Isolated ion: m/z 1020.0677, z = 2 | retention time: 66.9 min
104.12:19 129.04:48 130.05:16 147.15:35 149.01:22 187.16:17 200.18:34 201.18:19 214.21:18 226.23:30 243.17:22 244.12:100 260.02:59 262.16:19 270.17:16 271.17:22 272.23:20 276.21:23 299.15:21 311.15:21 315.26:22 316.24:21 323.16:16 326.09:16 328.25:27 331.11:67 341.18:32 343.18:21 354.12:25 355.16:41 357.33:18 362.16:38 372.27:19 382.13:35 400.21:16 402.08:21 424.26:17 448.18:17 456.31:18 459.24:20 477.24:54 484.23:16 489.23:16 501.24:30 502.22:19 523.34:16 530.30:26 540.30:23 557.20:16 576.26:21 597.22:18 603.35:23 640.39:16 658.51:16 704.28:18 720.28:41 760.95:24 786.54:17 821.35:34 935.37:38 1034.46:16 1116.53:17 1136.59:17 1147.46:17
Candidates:
1. KLVQAVFHNVSTTIEQPK [0.99]
Formula: C92H151N25O27
Error: -0.1 ppm
Cleavages seen: 9 of 17
Measured neutral mass: 2038.121 Da
Marked peaks: y1 (147.15), y2 (244.12), y3 (372.27), y4 (501.24), y10 (1116.53), b3 (341.18), b5 (540.30), b7 (786.54), b10 (1136.59), y1-H2O (129.04), y3-H2O (354.12), y3-NH3 (355.16), y4-NH3 (484.23), b3-H2O (323.16), b5-NH3 (523.34), a2 (214.21)

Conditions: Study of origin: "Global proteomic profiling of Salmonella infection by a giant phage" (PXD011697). The sample was prepared from Salmonella phage SPN3US. The sample: material: cells; medium: M9CA medium with glucose. Peptides were produced with trypsin as the protease. Recorded on Orbitrap Fusion Lumos. Fragments were measured at unit resolution, so match them within 0.5 m/z.